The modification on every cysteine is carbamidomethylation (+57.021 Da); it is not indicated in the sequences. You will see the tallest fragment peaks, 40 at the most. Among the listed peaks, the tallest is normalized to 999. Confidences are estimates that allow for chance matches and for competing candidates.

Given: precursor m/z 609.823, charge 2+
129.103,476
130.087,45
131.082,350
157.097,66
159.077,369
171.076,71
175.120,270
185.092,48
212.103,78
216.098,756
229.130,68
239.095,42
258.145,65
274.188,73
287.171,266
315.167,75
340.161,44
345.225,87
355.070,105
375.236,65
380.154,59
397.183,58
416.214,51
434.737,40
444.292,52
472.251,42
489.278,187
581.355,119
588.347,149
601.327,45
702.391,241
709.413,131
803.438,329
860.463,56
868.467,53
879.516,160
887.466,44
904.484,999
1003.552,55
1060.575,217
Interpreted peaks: y1 (175.120); y2 (274.188); y3 (375.236); y4 (489.278); y5 (588.347); y6 (702.391); y7 (803.438); y8 (904.484); y9 (1003.552); y10 (1060.575); b2 (159.077); b3 (216.098); b4 (315.167); b5 (416.214); y4-NH3 (472.251); y8-NH3 (887.466); a2 (131.082); a4 (287.171); internal-GV-CO (129.103); internal-GV (157.097); internal-GVT (258.145)
First choice: SAGVTTNVNTVR - 90%
PTMs: none

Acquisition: The protein sample was treated with trypsin for digestion. Fragmentation by HCD; spectra measured on Q Exactive.